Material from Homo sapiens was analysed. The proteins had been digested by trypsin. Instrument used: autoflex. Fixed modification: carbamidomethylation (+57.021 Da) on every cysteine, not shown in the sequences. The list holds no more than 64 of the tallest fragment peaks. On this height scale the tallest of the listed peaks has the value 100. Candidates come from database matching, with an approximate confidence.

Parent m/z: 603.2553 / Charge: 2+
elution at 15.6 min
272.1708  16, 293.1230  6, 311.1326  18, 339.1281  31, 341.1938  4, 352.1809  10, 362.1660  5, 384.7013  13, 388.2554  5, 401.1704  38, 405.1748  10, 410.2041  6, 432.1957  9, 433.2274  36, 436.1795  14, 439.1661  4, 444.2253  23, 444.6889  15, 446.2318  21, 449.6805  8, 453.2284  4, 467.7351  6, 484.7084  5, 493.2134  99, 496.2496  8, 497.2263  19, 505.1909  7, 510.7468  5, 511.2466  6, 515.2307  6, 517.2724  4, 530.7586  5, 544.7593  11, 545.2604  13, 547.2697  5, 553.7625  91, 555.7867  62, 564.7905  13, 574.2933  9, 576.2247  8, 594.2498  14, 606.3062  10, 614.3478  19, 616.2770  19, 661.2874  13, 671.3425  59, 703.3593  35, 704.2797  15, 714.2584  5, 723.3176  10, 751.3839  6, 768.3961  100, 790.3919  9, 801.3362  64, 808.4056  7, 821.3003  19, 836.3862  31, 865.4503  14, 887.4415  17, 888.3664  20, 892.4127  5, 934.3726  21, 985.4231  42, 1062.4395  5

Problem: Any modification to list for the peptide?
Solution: Yes, phosphorylation on S9.

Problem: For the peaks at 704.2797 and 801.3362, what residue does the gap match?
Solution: gap=97.0565; residue=proline (P); residue mass=97.0528

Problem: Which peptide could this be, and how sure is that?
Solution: GYPSPGAHS[+79.9663]PR
Certainty: 99%
Runners-up: none close

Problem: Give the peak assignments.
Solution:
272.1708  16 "y2+", 293.1230  6 "?", 311.1326  18 "?", 339.1281  31 "?", 341.1938  4 "y3-H3PO4+", 352.1809  10 "y7-H3PO4++", 362.1660  5 "?", 384.7013  13 "?", 388.2554  5 "?", 401.1704  38 "y7++", 405.1748  10 "b4+", 410.2041  6 "internal-PSPGA", 432.1957  9 "?", 433.2274  36 "?", 436.1795  14 "y8-NH3++", 439.1661  4 "y3+", 444.2253  23 "y9-H3PO4++", 444.6889  15 "y8++", 446.2318  21 "?", 449.6805  8 "?", 453.2284  4 "?", 467.7351  6 "?", 484.7084  5 "?", 493.2134  99 "y9++", 496.2496  8 "?", 497.2263  19 "?", 505.1909  7 "?", 510.7468  5 "?", 511.2466  6 "?", 515.2307  6 "?", 517.2724  4 "?", 530.7586  5 "?", 544.7593  11 "?", 545.2604  13 "?", 547.2697  5 "?", 553.7625  91 "?", 555.7867  62 "?", 564.7905  13 "?", 574.2933  9 "?", 576.2247  8 "y4+", 594.2498  14 "p-H2O++", 606.3062  10 "y6-H3PO4+", 614.3478  19 "?", 616.2770  19 "?", 661.2874  13 "?", 671.3425  59 "?", 703.3593  35 "y7-H3PO4+", 704.2797  15 "y6+", 714.2584  5 "?", 723.3176  10 "?", 751.3839  6 "?", 768.3961  100 "?", 790.3919  9 "y8-H3PO4+", 801.3362  64 "y7+", 808.4056  7 "?", 821.3003  19 "?", 836.3862  31 "?", 865.4503  14 "?", 887.4415  17 "y9-H3PO4+", 888.3664  20 "y8+", 892.4127  5 "?", 934.3726  21 "?", 985.4231  42 "y9+", 1062.4395  5 "?"

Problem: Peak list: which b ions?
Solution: b4.

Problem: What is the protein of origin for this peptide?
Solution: Tensin-2 (TNS2, Q63HR2), residues 817 to 827.